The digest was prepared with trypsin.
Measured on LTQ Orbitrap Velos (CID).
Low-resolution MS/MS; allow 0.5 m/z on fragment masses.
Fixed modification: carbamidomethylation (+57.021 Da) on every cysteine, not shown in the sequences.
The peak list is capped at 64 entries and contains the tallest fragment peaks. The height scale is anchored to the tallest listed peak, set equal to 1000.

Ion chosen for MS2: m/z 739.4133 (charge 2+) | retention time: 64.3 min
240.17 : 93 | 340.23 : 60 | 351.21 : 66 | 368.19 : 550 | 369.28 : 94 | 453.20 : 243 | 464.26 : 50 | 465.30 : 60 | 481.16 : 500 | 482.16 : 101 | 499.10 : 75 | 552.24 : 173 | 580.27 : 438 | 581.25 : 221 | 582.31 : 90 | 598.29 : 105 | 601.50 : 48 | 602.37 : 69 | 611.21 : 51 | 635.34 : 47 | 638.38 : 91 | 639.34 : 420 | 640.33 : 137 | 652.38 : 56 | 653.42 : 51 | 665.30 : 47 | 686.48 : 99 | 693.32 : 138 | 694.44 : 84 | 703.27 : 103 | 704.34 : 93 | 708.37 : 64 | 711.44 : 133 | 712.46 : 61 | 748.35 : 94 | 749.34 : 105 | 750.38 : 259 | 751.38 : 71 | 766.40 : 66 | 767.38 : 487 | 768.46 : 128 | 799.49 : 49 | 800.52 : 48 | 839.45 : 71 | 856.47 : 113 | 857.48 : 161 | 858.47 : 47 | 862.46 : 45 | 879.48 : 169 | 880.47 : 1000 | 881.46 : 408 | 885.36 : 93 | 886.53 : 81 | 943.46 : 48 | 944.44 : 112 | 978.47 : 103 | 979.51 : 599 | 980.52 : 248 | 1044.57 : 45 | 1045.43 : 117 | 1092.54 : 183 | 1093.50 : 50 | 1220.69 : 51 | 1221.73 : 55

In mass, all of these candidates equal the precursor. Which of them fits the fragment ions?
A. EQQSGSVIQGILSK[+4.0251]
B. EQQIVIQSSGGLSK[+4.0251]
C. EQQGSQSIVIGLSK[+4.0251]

(B)

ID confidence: 0.99
Ions assigned: 240.17: b2-H2O; 351.21: y3; 368.19: b3-H2O; 369.28: b3-H2O isotope; 465.30: y5; 481.16: b4-H2O; 499.10: b4; 552.24: y6; 580.27: b5-H2O; 598.29: b5; 639.34: y7; 640.33: y7 isotope; 693.32: b6-H2O; 711.44: b6; 712.46: b6 isotope; 749.34: y8-H2O; 750.38: y8-NH3; 751.38: y8-NH3 isotope; 767.38: y8; 768.46: y8 isotope; 839.45: b7; 862.46: y9-H2O; 880.47: y9; 881.46: y9 isotope; 979.51: y10; 980.52: y10 isotope; 1092.54: y11; 1093.50: y11 isotope; 1220.69: y12